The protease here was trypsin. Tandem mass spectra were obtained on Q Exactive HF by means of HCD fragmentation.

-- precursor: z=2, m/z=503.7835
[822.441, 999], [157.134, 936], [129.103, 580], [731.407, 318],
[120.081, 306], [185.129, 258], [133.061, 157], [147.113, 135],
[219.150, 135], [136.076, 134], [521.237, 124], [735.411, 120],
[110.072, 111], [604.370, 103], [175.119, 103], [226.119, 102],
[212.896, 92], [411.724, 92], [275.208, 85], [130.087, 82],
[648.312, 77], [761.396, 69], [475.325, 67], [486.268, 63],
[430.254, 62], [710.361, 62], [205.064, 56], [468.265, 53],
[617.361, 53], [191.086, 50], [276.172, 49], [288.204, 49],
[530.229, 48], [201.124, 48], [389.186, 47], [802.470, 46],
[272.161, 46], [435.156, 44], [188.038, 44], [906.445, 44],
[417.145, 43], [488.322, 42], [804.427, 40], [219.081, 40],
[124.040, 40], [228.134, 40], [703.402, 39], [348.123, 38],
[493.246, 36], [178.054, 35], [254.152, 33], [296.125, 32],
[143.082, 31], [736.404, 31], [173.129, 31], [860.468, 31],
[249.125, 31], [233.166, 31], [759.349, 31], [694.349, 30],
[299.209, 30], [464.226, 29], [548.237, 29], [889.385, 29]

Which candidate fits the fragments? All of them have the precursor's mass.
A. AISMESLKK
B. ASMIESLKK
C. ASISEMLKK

Candidate A. Ion matches (b and y): 10 for A, 6 for B and 6 for C.

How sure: 99%
Labelled peaks: 147.11 (y1) | 275.21 (y2) | 475.33 (y4) | 604.37 (y5) | 735.41 (y6) | 822.44 (y7) | 411.72 (y7++) | 468.27 (y8++) | 185.13 (b2) | 272.16 (b3) | 129.10 (y1-H2O) | 130.09 (y1-NH3) | 804.43 (y7-H2O) | 254.15 (b3-H2O) | 157.13 (a2) | 173.13 (internal IS-CO) | 191.09 (internal SM-CO) | 201.12 (internal IS) | 219.08 (internal SM) | 348.12 (internal SME) | 435.16 (internal SMES)